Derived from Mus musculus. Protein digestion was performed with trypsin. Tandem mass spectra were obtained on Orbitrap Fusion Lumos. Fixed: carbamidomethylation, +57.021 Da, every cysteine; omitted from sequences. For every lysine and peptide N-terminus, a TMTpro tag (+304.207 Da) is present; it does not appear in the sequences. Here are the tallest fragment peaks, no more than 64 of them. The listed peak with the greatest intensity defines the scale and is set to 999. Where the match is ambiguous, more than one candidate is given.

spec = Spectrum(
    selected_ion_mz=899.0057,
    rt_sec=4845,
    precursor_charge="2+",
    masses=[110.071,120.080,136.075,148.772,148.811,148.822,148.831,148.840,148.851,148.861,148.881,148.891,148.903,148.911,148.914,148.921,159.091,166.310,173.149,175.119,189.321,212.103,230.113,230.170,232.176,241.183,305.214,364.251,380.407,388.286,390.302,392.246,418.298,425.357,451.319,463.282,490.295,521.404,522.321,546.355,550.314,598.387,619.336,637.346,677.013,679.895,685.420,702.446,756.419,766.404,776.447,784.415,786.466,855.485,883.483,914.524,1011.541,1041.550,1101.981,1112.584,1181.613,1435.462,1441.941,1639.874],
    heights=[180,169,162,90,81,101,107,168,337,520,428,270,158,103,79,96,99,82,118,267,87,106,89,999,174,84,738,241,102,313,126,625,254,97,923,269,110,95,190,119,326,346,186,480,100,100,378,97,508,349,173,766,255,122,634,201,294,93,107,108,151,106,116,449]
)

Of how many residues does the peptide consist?
Length: 11 residues.

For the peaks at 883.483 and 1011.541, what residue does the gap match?
The gap comes to 128.058. The residue that fits is glutamine (Q), residue mass 128.059.

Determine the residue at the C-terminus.
It is lysine (K).

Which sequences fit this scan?
SASSFVQTSFK (confidence 99%)

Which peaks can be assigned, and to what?
451.319 y1 | 784.415 b5 | 305.214 whole tag | 883.483 b6 | 392.246 b1 | 756.419 a5 | 637.346 b4 | 685.420 y3 | 766.404 b5-H2O | 598.387 y2 | 550.314 b3 | 1011.541 b7 | 463.282 b2 | 786.466 y4 | 364.251 a1 | 914.524 y5 | 522.321 a3 | 619.336 b4-H2O | 120.080 Imm-F | 1181.613 b9-H2O | 855.485 a6 | 1112.584 b8 | 212.103 internal QT-H2O | 230.113 internal QT